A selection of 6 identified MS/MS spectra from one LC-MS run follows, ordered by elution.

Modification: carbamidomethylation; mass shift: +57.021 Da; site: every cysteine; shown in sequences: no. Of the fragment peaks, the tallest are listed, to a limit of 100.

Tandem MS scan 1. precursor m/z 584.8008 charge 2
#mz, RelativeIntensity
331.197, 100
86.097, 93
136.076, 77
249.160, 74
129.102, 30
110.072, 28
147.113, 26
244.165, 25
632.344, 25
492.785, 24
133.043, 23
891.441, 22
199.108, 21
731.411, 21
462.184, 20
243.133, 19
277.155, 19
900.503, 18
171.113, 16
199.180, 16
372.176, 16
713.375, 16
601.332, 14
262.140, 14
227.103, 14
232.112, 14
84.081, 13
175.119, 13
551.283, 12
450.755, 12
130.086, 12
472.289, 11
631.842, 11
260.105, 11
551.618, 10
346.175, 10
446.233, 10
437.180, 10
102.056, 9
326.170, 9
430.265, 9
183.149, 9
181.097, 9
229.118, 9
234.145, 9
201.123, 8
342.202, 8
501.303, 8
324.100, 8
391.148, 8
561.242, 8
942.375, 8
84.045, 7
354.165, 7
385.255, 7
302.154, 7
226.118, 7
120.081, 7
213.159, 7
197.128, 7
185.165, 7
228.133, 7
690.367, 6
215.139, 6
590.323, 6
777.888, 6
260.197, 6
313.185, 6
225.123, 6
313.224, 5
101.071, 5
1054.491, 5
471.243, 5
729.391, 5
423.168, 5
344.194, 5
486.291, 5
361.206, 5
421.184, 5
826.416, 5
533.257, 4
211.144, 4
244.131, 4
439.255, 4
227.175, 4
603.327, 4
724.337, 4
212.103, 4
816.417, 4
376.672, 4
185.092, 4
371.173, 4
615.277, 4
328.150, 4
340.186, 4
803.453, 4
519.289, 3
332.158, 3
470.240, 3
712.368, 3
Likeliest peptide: IYCVMAVPSK isolated at M+1 99%
Ion assignments:
ion	m/z
immonium K-17	84.081
immonium L/I	86.097
y1-18	129.102
y1-17	130.086
immonium C(cam)	133.043
immonium Y	136.076
y1	147.113
int AV	171.113
int PS	185.092
int VP	197.128
int CV-28	232.112
y2	234.145
a2	249.160
int CV	260.105
b2	277.155
int VMA	302.154
y3-18	313.185
int YC	324.100
y3	331.197
int CVM	391.148
int YCV	423.168
y4	430.265
b3	437.180
int CVMA	462.184
y5	501.303
y6	632.344
y7	731.411
y8	891.441

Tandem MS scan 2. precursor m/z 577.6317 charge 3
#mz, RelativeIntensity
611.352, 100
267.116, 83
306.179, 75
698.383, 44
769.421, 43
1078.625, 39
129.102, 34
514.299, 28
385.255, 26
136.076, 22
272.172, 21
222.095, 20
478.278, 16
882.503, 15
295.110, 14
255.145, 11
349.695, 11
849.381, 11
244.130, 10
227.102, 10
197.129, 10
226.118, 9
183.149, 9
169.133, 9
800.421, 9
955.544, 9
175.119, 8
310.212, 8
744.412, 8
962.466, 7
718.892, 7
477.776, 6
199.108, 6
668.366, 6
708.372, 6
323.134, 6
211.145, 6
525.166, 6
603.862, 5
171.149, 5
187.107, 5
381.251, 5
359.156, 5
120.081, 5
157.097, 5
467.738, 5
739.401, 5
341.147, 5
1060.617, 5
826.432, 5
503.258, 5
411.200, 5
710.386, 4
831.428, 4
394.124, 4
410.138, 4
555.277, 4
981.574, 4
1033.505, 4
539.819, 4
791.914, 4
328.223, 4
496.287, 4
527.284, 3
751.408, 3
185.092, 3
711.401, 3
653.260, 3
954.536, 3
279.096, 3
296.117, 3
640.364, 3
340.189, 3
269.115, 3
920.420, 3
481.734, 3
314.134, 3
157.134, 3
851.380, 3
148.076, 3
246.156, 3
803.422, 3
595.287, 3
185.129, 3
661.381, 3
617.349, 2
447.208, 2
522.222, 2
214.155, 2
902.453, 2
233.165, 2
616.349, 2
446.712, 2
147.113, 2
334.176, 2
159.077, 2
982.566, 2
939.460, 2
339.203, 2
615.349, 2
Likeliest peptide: MYDDKPVLASPEIPR 99%
Ion assignments:
ion	m/z
immonium Y	136.076
int SP-28	157.097
int LA-28	157.134
int AS	159.077
int PV-28	169.133
y1	175.119
int IP-28	183.149
int SP	185.092
int LA	185.129
int PV	197.129
int PE-28	199.108
int IP	211.145
int PE	227.102
int DK	244.130
y2-17	255.145
a2	267.116
y2	272.172
int YD	279.096
b2	295.110
y5^2	306.179
int PVL	310.212
int SPE	314.134
int PEI	340.189
y6^2	349.695
int DDK	359.156
int PVLA	381.251
y3	385.255
int YDD	394.124
b3	410.138
b8^2	481.734
y4-18	496.287
y4	514.299
int YDDK	522.222
b4	525.166
y10^2	539.819
y11^2	603.862
y5	611.352
b5	653.260
y12^2	661.381
y6	698.383
y13^2	718.892
y7-18	751.408
y7	769.421
y14-17^2	791.914
y14^2	800.421
b7	849.381
y8	882.503
b8	962.466
y9	981.574
b9	1033.505
y10-18	1060.617
y10	1078.625

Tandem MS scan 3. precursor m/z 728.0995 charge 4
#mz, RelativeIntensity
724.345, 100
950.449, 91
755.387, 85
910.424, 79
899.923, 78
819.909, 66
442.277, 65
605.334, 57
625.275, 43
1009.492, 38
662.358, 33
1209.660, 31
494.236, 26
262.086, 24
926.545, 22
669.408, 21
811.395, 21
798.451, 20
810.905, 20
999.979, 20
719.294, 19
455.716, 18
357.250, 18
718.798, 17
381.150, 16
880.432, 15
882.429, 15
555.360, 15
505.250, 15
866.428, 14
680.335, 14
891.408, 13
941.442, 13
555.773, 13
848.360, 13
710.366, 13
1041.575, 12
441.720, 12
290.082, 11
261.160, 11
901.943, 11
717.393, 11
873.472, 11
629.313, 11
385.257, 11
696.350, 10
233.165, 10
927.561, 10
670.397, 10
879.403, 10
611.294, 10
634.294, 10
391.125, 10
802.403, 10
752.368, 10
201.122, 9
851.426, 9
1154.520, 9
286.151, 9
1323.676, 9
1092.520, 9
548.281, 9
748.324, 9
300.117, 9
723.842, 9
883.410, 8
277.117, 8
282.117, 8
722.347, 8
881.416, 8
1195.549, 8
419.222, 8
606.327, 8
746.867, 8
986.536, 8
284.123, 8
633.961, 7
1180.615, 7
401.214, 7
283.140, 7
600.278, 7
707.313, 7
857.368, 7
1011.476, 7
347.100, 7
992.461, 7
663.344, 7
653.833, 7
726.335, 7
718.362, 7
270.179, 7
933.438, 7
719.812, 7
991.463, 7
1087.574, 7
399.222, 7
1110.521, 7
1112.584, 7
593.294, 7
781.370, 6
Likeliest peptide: NEHLMVWVTCEGENPADKENIGPLR isolated at M+1 99%
Ion assignments:
ion	m/z
int VT	201.122
int TC	262.086
int NPA	283.140
int PAD	284.123
int CE	290.082
int CEG	347.100
b3	381.150
y3	385.257
y4	442.277
b7^2	455.716
b4	494.236
b8^2	505.250
y5	555.360
b9^2	555.773
y16^3	600.278
y11^2	605.334
b5	625.275
y17^3	633.961
y17^3 isotope	634.294
y12-17^2	653.833
y12^2	662.358
y6	669.408
a6	696.350
b6-17	707.313
y13-17^2	718.362
b12-18^2	719.812
b6	724.345
y14-17^2	746.867
y14^2	755.387
y7	798.451
y15-18^2	810.905
y15-17^2	811.395
y15^2	819.909
a7	882.429
y16-17^2	891.408
y16^2	899.923
b7	910.424
y8	926.545
y17-18^2	941.442
y17^2	950.449
b8-17	992.461
y18^2	999.979
b8	1009.492
y9	1041.575
b9-18	1092.520
y11	1209.660

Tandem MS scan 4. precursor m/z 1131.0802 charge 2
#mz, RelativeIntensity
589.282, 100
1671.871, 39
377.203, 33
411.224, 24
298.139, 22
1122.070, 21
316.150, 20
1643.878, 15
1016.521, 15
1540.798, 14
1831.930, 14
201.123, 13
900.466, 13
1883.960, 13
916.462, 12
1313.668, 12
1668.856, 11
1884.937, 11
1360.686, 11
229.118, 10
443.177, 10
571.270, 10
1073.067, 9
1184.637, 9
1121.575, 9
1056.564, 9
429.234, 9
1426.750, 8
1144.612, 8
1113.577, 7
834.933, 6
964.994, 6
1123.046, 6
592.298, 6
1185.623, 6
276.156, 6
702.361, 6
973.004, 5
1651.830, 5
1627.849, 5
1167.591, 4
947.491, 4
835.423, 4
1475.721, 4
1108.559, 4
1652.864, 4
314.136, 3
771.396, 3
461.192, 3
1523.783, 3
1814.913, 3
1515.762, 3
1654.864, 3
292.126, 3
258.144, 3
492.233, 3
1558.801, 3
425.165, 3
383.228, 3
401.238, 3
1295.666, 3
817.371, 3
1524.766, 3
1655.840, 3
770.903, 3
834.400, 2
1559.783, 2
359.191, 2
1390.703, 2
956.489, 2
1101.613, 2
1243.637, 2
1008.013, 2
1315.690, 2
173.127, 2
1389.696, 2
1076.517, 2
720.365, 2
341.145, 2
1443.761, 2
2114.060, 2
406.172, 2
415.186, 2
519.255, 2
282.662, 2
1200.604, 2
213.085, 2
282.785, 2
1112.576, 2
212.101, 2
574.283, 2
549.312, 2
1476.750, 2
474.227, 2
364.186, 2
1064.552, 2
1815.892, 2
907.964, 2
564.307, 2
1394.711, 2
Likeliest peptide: DISIYQNLEQRPTIPDTEK isolated at M+1 99%
Ion assignments:
ion	m/z
a2	201.123
int PD	213.085
b2	229.118
y2-18	258.144
y2	276.156
b3-18	298.139
int PDT	314.136
b3	316.150
y3-18	359.191
int SIY	364.186
y3	377.203
a4	401.238
int YQN	406.172
b4-18	411.224
b4	429.234
int PDTE	443.177
y4	492.233
int IYQN	519.255
a5	564.307
y5-18	571.270
b5-18	574.283
y5	589.282
b5	592.298
y6	702.361
b6	720.365
y13^2	770.903
b7-17	817.371
b7	834.400
y14^2	834.933
y8	900.466
y15^2	916.462
b8	947.491
y16^2	973.004
y17-17^2	1008.013
y17^2	1016.521
y9	1056.564
y18-17^2	1064.552
y18^2	1073.067
b9	1076.517
p-18^2	1121.575
p-17^2	1122.070
y10-17	1167.591
y10	1184.637
y11-18	1295.666
y11	1313.668
b11	1360.686
y12	1426.750
y13-17	1523.783
y13	1540.798
b13	1558.801
a14	1643.878
y14-17	1651.830
b14-17	1654.864
y14	1668.856
b14	1671.871
y15-17	1814.913
y15	1831.930
b16	1883.960
b18	2114.060

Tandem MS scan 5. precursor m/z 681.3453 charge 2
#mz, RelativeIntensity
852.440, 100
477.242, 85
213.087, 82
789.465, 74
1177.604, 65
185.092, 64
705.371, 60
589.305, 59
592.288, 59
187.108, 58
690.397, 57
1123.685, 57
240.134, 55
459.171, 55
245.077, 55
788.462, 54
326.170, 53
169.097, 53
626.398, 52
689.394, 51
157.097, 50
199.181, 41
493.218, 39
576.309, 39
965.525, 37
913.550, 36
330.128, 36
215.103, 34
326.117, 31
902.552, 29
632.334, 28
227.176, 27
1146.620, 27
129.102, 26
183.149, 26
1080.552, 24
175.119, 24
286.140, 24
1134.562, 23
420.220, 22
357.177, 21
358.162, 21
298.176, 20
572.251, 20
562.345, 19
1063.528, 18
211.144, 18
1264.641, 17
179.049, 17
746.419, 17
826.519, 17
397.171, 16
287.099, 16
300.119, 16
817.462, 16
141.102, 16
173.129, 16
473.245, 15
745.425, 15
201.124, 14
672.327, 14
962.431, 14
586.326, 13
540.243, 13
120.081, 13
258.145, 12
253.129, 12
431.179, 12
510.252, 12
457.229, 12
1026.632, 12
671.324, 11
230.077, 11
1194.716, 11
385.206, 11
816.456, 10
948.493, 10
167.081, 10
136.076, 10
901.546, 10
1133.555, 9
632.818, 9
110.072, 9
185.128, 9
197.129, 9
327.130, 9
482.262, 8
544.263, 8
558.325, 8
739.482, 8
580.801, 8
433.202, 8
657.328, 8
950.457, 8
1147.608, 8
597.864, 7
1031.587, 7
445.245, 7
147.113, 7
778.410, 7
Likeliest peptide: PSPDIFLVCASR 99%
Ion assignments:
ion	m/z
immonium F	120.081
a2	157.097
b2-18	167.081
y1	175.119
b2	185.092
int SPD	300.119
int PDI	326.170
b4	397.171
a5	482.262
y4	493.218
b5	510.252
int PDIFL	586.326
y10^2	589.305
y5	592.288
y11^2	632.818
b6	657.328
y6	705.371
y7	852.440
y8-17	948.493
y8	965.525
y9-17	1063.528
y9	1080.552
y10	1177.604
y11	1264.641

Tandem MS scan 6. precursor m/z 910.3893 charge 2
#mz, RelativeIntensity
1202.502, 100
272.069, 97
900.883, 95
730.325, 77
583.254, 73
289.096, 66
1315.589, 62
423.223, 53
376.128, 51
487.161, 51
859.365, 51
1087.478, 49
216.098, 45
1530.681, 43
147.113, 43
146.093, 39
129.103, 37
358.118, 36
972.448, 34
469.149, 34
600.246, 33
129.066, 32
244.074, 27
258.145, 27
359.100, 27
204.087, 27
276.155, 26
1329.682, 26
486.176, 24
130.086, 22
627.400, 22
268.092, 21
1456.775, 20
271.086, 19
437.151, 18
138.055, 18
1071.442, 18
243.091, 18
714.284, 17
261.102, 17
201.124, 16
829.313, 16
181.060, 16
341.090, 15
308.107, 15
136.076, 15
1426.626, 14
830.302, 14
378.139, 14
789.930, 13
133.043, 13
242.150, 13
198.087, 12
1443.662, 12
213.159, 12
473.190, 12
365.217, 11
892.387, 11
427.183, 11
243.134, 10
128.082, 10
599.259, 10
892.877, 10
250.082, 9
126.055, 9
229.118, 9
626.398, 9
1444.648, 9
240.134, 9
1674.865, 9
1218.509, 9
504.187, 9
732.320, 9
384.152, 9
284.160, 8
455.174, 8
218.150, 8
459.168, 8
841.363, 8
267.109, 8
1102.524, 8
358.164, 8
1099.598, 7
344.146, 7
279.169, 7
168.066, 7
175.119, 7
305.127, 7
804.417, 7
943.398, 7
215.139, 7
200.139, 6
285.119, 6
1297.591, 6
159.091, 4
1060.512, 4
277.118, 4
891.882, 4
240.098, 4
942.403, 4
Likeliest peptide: QCSQLDDLEFCFEK isolated at M+1 99%
Ion assignments:
ion	m/z
y1-18	129.103
y1-17	130.086
immonium C(cam)	133.043
y1	147.113
int SQ-18	198.087
int LD-28	201.124
int LE-28	215.139
int SQ	216.098
int LD	229.118
int QL	242.150
int LE	243.134
y2-18	258.145
a2	261.102
b2-18	271.086
b2-17	272.069
y2	276.155
int EF	277.118
b2	289.096
int FC	308.107
int LDD	344.146
b3-18	358.118
int DLE	358.164
b3-17	359.100
b3	376.128
y3	423.223
int EFC	437.151
int FCF	455.174
int DDLE	473.190
b4-18	486.176
b4-17	487.161
b4	504.187
y4	583.254
b5-18	599.259
b5-17	600.246
b6-18	714.284
y5	730.325
b7-18	829.313
b7-17	830.302
y6	859.365
p-18^2	900.883
b8-18	942.403
y7	972.448
b9-18	1071.442
y8	1087.478
y9	1202.502
b10-18	1218.509
y10	1315.589
y11-17	1426.626
y12	1530.681

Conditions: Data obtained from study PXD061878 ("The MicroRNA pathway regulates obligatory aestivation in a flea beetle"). Origin (species): Psylliodes chrysocephalus. Recorded for this sample: material: whole body, adult females (pool of 4). The digest was prepared with trypsin. Instrument used: Q Exactive. Fragmentation used: HCD.